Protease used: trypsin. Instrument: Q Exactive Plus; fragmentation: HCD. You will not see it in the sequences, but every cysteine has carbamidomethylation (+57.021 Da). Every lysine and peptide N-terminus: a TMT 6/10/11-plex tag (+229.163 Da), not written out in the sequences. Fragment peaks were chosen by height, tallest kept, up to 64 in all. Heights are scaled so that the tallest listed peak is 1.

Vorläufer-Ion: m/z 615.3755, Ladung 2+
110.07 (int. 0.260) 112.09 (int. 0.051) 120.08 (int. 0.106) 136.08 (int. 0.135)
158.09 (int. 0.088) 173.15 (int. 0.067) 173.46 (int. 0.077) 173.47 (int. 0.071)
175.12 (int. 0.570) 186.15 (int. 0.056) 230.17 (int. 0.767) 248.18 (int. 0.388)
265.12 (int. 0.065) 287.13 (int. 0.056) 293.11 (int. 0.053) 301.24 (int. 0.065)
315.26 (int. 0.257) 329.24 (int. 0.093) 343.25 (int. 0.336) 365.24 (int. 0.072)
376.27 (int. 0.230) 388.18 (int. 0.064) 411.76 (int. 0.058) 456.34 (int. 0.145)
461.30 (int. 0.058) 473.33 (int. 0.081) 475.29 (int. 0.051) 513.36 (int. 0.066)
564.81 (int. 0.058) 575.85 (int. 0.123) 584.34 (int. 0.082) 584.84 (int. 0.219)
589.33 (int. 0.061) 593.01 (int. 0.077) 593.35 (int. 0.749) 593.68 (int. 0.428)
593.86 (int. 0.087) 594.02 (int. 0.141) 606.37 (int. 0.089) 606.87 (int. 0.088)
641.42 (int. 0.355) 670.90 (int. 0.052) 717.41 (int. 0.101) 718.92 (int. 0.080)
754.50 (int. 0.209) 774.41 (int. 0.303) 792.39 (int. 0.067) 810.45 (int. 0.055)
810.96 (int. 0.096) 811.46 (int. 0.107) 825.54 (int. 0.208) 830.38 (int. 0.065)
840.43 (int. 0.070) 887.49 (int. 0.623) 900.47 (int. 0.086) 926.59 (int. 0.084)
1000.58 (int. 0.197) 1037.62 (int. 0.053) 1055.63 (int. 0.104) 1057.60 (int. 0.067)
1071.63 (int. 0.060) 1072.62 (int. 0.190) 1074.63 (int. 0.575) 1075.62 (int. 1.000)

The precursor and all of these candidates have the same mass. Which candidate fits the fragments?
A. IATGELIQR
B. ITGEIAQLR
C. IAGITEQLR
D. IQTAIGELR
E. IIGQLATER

E, which is IIGQLATER.

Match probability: 0.99
Fragment annotation: {"immonium R-17": 112.09, "y1-17": 158.09, "y1": 175.12, "whole tag": 230.17, "y2-17": 287.13, "a1": 315.26, "b1": 343.25, "y3-17": 388.18, "b2": 456.34, "b3": 513.36, "y5": 589.33, "p-18^2": 606.37, "b4": 641.42, "b5": 754.50, "y7": 774.41, "b6": 825.54, "y8": 887.49, "b7": 926.59, "b8-18": 1037.62, "b8": 1055.63}